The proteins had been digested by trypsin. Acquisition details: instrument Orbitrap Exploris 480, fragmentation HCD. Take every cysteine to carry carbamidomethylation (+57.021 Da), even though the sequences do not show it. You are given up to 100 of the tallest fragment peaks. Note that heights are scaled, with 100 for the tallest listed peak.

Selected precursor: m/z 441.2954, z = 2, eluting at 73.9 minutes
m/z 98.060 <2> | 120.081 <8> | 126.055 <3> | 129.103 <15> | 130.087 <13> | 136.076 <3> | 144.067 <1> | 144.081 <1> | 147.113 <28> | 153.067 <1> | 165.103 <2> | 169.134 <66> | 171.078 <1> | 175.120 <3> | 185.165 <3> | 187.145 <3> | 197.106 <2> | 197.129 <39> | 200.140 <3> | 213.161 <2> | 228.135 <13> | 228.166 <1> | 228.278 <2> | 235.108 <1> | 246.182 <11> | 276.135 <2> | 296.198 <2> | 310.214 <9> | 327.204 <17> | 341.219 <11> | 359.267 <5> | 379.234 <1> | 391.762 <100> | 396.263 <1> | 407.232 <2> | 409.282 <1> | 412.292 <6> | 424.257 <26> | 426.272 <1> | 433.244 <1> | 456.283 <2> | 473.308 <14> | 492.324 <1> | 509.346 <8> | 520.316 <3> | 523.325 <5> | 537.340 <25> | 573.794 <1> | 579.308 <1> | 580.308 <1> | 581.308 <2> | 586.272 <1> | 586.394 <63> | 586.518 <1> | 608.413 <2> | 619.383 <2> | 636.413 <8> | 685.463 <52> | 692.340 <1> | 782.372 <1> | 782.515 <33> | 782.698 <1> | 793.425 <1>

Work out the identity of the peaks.
y1+ +K	147.11
y2+ +V	246.18
y3+ +I	359.27
y4+ +N	473.31
y5+ +I	586.39
y6+ +V	685.46
y7+ +P	782.52
y7++	391.76
b2+ +VP	197.13
b3+ +V	296.20
b4+ +I	409.28
b5+ +N	523.33
b6+ +I	636.41
y1-H2O+	129.10
y1-NH3+	130.09
y4-NH3+	456.28
b6-NH3+	619.38
a2+	169.13
a6+	608.41
int(VI-CO)	185.17
int(IN-CO)	200.14
int(VI)	213.16
int(IN)	228.14
int(PVI)	310.21
int(VIN)	327.20
int(INI)	341.22
int(PVIN)	424.26
int(PVINI)	537.34

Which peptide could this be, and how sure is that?
VPVINIVK
How sure: very high

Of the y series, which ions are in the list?
y1, y2, y3, y4, y5, y6 and y7.